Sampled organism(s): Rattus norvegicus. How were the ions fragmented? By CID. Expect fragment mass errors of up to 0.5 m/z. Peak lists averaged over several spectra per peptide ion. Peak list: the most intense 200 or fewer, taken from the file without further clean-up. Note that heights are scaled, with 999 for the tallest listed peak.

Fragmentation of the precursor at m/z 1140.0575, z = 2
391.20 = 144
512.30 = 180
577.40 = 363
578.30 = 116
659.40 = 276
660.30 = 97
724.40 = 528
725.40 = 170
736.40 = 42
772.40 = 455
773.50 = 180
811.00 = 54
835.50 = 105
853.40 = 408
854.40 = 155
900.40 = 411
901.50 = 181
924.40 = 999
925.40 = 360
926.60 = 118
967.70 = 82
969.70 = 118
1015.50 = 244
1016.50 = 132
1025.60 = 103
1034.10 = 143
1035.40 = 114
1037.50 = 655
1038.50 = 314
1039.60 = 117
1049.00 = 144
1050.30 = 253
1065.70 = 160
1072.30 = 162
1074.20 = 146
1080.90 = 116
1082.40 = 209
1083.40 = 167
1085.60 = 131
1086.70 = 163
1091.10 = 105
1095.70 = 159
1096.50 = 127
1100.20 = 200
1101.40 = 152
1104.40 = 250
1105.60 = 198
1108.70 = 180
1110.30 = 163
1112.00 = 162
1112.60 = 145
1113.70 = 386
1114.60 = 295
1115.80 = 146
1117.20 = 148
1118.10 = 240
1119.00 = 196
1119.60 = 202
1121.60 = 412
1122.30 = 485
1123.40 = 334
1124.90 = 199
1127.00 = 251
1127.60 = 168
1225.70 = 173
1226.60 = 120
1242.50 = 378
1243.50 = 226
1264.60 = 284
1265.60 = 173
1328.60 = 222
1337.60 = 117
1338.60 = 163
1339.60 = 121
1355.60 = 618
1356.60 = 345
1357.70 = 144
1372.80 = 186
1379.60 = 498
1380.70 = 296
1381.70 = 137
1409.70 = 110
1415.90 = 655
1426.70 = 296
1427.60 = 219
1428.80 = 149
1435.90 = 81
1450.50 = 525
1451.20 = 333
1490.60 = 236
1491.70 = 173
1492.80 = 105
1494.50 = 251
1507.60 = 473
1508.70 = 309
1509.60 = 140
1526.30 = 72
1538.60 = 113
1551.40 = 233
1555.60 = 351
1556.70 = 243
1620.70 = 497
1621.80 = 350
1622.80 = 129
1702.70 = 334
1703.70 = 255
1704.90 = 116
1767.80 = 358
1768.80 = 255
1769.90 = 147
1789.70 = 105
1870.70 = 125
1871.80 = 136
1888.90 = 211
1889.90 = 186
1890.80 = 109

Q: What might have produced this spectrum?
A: DPEGLFLQDNIIAEFSVDEK
P(correct): 0.99
Close rivals: none

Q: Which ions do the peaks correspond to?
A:
- y3, 391.20
- b5, 512.30
- y5, 577.40
- y5 M+1, 578.30
- y6, 724.40
- y6 M+1, 725.40
- b7, 772.40
- b7 M+1, 773.50
- y14^2+, 811.00
- y7, 853.40
- y7 M+1, 854.40
- b8, 900.40
- b8 M+1, 901.50
- y8, 924.40
- y8 M+1, 925.40
- b9, 1015.50
- b9 M+1, 1016.50
- y18^2+, 1034.10
- y9, 1037.50
- y9 M+1, 1038.50
- b11, 1242.50
- b11 M+1, 1243.50
- y11, 1264.60
- y11 M+1, 1265.60
- b12-H2O, 1337.60
- b12-NH3, 1338.60
- b12-NH3 M+1, 1339.60
- b12, 1355.60
- b12 M+1, 1356.60
- y12, 1379.60
- y12 M+1, 1380.70
- b13-NH3, 1409.70
- b13, 1426.70
- b13 M+1, 1427.60
- y13-NH3, 1490.60
- y13-NH3 M+1, 1491.70
- y13, 1507.60
- y13 M+1, 1508.70
- b14-NH3, 1538.60
- b14, 1555.60
- b14 M+1, 1556.70
- y14, 1620.70
- y14 M+1, 1621.80
- b15, 1702.70
- b15 M+1, 1703.70
- y15, 1767.80
- y15 M+1, 1768.80
- b16, 1789.70
- b17, 1888.90
- b17 M+1, 1889.90

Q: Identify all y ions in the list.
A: y3, y5, y6, y7, y8, y9, y11, y12, y13, y14, y15 and y18.

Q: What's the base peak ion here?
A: For m/z 924.40, the assignment is y8: the last 8 residues (AEFSVDEK), charge 1+.

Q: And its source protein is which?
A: Retinol-binding protein 4 (Rbp4, P04916), residues 49 to 68.